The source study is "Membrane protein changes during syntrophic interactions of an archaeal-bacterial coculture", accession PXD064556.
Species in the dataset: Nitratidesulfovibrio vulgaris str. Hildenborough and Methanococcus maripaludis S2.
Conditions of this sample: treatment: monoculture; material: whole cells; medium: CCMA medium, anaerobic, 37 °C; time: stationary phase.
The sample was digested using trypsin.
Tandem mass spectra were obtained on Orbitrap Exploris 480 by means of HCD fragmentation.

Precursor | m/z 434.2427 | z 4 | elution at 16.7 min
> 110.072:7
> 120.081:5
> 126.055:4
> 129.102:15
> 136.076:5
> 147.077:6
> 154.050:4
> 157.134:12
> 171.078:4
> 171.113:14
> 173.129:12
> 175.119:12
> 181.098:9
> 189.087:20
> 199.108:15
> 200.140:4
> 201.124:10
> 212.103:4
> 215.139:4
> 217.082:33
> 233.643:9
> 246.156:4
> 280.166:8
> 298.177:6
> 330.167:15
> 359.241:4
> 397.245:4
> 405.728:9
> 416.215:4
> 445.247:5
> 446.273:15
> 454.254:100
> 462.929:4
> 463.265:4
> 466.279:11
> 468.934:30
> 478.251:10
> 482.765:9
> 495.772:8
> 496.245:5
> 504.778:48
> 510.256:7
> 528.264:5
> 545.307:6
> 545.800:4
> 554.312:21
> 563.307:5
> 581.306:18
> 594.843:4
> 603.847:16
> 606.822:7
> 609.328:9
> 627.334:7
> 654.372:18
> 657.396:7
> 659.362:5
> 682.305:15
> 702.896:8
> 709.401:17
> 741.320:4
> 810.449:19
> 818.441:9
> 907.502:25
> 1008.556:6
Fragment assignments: imm. Y at 136.076 | internal PT-CO at 171.113 | internal TV-CO at 173.129 | y1 at 175.119 | internal PT-H2O at 181.098 | a2 at 189.087 | internal PT at 199.108 | internal TV at 201.124 | b2 at 217.082 | y3++ at 233.643 | internal PTV-H2O at 280.166 | internal PTV at 298.177 | b3 at 330.167 | internal PTVV at 397.245 | y6++ at 405.728 | y7-H2O++ at 445.247 | y7++ at 454.254 | y3 at 466.279 | y12+++ at 468.934 | y8-H2O++ at 495.772 | y8++ at 504.778 | b5-H2O at 510.256 | b5 at 528.264 | y9-H2O++ at 545.307 | y9-NH3++ at 545.800 | y9++ at 554.312 | y4 at 581.306 | y10-H2O++ at 594.843 | y10++ at 603.847 | b6-H2O at 609.328 | b6 at 627.334 | y11++ at 654.372 | y12++ at 702.896 | y5 at 709.401 | y6 at 810.449 | y7 at 907.502 | y8 at 1008.556
Putative peptide: SEIPTVVTPTKDYKR, very strong, 99%
Monoisotopic mass: 1732.9359 Da
Mass error: +3.3 ppm
Explained intensity: 76%
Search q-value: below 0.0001
Protein match: Tetrahydromethanopterin S-methyltransferase subunit G (mtrG, Q6LWY8)
Protein positions: 2-16
Taxon: Methanococcus maripaludis